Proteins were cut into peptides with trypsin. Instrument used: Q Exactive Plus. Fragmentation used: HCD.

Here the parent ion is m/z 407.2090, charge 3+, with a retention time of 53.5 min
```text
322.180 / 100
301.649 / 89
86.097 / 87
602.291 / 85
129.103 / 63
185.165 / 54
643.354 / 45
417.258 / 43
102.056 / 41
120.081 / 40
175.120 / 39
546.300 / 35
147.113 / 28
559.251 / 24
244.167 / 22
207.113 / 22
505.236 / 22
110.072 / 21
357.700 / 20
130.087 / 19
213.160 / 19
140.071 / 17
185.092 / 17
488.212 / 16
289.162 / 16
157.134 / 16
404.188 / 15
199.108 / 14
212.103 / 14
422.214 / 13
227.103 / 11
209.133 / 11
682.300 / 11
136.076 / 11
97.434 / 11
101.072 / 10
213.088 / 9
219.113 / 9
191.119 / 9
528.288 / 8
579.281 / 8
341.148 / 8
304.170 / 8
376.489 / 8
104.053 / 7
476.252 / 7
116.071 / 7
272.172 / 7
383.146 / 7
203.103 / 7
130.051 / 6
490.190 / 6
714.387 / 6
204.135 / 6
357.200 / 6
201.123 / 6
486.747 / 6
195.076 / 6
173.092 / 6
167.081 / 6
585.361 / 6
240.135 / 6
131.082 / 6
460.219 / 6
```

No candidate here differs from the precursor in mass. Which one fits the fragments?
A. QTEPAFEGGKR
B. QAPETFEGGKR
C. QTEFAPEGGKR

Option C. Compare the matched b and y ions: 4 for A, 4 for B and 8 for C.

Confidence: confident, 99%
Fragment annotation: 175.120 (y1); 417.258 (y4); 209.133 (y4(2+)); 546.300 (y5); 643.354 (y6); 322.180 (y6(2+)); 714.387 (y7); 357.700 (y7(2+)); 528.288 (y5-18); 486.747 (y9-18(2+)); 212.103 (b2-18); 213.088 (b2-17); 341.148 (b3-18); 488.212 (b4-18); 559.251 (b5-18); 101.072 (a1); 102.056 (immonium E); 120.081 (immonium F)